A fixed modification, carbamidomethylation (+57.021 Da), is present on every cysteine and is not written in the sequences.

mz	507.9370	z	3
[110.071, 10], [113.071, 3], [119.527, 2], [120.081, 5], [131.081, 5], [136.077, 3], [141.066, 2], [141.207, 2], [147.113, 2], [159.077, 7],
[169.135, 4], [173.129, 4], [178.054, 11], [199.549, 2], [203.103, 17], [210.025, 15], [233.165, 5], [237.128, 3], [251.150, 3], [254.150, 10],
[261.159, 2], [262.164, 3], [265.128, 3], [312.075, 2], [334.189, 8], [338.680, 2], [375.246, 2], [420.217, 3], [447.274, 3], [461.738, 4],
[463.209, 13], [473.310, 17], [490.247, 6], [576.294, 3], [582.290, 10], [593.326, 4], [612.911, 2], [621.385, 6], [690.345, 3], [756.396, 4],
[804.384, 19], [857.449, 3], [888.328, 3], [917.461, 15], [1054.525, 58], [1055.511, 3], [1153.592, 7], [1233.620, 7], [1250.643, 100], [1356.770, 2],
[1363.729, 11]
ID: ASIPVHINNICQR (confident, 99%)
Modifications: only the fixed ones
Molecular formula: C64H108N22O19S
Mass error: +0.6 ppm
Matched intensity: 64%
Bonds covered: 9 of 12
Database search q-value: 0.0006
Protein: DNA topoisomerase 3-beta-1 (TOP3B, O95985)
Neutral mass: 1520.789 Da
Specificity: one end was not made by the enzyme
Peak annotations: Imm-H = 110.071, a2 = 131.081, b2-H2O = 141.066, b2 = 159.077, internal-HI = 251.150, b3-H2O = 254.150, internal-PVH = 334.189, internal-IPVH = 447.274, y3 = 463.209, y4 = 576.294, y5 = 690.345, y6 = 804.384, y7 = 917.461, y8 = 1054.525, y9 = 1153.592, y10-NH3 = 1233.620, y10 = 1250.643, y11 = 1363.729

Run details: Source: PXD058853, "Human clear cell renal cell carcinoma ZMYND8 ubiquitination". Organism(s): Homo sapiens. The study asks how the ubiquitin ligase adaptor SPOP modifies ZMYND8 in clear cell renal cell carcinoma and drives mTOR inhibitor resistance. For this dataset, tagged ZMYND8 was co-expressed with ubiquitin and SPOP in 293T cells and immunopurified (anti-HA or anti-Flag) to map ubiquitination sites. Protease: trypsin. MS/MS acquired on LTQ Orbitrap Elite. Processing: isotope clusters collapsed and converted to charge 1; other peaks left as measured.